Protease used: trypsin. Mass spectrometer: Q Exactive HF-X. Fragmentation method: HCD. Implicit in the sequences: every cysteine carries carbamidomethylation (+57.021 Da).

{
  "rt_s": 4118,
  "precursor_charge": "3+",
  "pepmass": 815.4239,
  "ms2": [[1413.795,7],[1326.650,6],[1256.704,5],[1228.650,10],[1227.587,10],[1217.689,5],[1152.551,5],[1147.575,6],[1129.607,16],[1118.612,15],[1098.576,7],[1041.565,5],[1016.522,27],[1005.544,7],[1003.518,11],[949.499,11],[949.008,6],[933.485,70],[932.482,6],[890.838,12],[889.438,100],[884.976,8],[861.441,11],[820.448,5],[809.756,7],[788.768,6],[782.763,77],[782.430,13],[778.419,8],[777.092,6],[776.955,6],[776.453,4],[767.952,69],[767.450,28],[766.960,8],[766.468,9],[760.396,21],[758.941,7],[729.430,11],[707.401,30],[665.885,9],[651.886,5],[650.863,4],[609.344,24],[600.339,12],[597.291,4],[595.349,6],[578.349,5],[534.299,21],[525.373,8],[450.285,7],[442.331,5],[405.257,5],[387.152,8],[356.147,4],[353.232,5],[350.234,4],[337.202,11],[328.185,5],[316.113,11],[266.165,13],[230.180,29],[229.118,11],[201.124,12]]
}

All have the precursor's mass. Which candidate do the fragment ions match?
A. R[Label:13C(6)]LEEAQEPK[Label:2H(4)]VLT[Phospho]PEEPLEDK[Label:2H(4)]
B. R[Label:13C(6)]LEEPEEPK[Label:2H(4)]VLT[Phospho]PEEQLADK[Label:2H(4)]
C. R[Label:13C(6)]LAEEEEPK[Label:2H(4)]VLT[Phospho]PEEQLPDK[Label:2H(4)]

B. Matched ions (b and y): 4 for A, 17 for B and 2 for C.

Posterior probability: 99%
Interpreted peaks: {"int PK[Label:2H(4)]": 230.180, "y2": 266.165, "y3": 337.202, "int EEP": 356.147, "int EEQ": 387.152, "b3": 405.257, "int PK[Label:2H(4)]VL": 442.331, "y4": 450.285, "b4": 534.299, "y5": 578.349, "int PEEQL": 597.291, "b10-18^2": 600.339, "b10^2": 609.344, "b11^2": 665.885, "y13-98^2": 729.430, "b6": 760.396, "y13^2": 778.419, "precursor-98^3": 782.763, "precursor-17^3": 809.756, "b14-98^2": 820.448, "a7": 861.441, "b15-98^2": 884.976, "b7": 889.438, "y8": 933.485, "b16-98^2": 949.008, "b17-98^2": 1005.544, "y9-98": 1016.522, "b19-98^2": 1098.576, "b9": 1118.612, "y10-98": 1129.607, "b19^2": 1147.575, "b10": 1217.689, "y10": 1227.587, "y11": 1326.650, "b12-98": 1413.795}